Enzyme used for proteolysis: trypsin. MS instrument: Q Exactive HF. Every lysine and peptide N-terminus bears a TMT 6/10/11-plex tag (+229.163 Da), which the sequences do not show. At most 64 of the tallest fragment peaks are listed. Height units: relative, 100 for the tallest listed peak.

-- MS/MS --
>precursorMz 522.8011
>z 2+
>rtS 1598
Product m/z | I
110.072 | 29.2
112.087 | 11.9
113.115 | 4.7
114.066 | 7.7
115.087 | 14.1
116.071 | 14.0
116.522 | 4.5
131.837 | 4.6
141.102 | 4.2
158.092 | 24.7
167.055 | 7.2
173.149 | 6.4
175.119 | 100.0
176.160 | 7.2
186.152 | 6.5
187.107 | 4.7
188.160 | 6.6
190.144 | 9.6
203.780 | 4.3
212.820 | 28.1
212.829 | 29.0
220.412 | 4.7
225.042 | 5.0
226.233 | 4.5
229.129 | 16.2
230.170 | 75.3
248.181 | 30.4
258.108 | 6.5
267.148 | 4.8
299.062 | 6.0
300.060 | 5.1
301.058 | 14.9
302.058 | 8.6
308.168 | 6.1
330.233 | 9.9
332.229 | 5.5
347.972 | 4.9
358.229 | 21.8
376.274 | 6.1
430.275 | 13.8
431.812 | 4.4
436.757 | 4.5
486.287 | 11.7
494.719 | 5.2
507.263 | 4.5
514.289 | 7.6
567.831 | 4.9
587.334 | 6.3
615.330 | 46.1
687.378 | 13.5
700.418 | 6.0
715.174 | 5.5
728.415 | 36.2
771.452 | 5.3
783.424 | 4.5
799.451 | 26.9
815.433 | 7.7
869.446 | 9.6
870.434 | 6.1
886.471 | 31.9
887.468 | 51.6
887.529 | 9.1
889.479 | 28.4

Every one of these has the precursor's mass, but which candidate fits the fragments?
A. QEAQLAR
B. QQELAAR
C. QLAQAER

Answer B: QQELAAR. Tally of matched b and y ions: 4 for A, 8 for B and 3 for C.

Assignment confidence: 99%
Fragment matches: y1 = 175.119, y4 = 430.275, y6 = 687.378, b1 = 358.229, b2 = 486.287, b3 = 615.330, b4 = 728.415, b5 = 799.451, y1-17 = 158.092, y2-17 = 229.129, a1 = 330.233, a3 = 587.334, a4 = 700.418, a5 = 771.452, prec-17(2+) = 514.289, Imm-R-17 = 112.087, intact tag = 230.170